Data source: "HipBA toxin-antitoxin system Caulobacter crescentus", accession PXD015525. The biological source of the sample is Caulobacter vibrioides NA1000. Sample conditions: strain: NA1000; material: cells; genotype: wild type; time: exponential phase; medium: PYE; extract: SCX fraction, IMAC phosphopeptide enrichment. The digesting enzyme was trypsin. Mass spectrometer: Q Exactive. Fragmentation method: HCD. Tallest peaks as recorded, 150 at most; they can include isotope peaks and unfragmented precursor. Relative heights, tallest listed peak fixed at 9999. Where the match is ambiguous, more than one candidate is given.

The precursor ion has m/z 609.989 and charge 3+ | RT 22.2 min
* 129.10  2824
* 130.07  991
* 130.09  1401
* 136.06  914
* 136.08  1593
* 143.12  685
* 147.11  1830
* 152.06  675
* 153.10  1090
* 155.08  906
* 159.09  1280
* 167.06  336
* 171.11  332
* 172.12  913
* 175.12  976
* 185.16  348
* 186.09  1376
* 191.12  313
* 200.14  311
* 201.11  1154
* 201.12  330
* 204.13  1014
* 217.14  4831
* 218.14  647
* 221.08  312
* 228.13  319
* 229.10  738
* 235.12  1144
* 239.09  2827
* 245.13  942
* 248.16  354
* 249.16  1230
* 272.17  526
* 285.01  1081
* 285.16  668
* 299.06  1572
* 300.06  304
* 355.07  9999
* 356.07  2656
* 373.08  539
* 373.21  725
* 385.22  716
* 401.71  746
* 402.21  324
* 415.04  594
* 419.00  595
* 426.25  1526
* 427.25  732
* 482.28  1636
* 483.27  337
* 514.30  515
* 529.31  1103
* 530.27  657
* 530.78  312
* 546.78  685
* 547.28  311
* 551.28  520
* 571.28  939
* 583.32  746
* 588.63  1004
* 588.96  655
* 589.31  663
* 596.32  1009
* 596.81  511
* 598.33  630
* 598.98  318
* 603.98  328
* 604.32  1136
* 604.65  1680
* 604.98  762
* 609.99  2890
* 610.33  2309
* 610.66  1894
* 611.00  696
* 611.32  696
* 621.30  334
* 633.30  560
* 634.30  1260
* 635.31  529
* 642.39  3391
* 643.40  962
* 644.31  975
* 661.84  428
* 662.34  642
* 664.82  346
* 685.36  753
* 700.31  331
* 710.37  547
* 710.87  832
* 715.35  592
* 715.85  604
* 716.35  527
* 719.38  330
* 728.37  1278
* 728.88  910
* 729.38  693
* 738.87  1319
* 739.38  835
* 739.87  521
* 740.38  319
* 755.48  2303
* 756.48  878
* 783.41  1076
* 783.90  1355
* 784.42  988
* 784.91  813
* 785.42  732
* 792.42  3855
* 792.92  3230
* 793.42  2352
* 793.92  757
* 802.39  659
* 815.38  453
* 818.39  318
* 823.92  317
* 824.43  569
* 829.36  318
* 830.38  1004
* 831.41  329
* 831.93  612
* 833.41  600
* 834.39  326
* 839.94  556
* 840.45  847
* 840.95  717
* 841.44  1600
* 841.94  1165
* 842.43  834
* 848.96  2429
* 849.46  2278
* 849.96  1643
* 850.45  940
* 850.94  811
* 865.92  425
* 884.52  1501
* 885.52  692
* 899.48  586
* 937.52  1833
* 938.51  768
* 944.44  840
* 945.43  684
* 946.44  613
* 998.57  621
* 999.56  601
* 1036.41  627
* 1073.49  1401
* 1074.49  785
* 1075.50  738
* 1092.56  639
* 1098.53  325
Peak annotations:
mz,ion
147.11,y1 +K
373.21,y3 +PE
529.31,y4 +R
642.39,y5 +I
755.48,y6 +L
884.52,y7 +E
998.57,y8 +N
792.42,y12++
848.96,y13++ +I
245.13,b2 +MI
530.27,b4 +ER
644.31,b5 +N
944.44,b7 +WN
1073.49,b8 +E
841.44,b13++
129.10,y1-H2O
130.09,y1-NH3
783.41,y12-H2O++
783.90,y12-NH3++
840.45,y13-NH3++
719.38,b11-H2O++
217.14,a2
604.32,parent-NH3+++
609.99,parent+++
159.09,imm W
218.14,a2 M+1
604.65,parent-NH3+++ M+1
604.98,parent-NH3+++ M+2
610.33,parent+++ M+1
610.66,parent+++ M+2
611.00,parent+++ M+3
643.40,y5 M+1
756.48,y6 M+1
792.92,y12++ M+1
793.42,y12++ M+2
793.92,y12++ M+3
840.95,y13-NH3++ M+1
841.94,b13++ M+1
849.46,y13++ M+1
849.96,y13++ M+2
885.52,y7 M+1
1074.49,b8 M+1
1075.50,b8 M+2
Shortlist: {"MIERNWNELIRPEK": "confident"}
Modified residues: none
Chemical formula: C80H130N24O23S
Bonds covered: 11 of 13
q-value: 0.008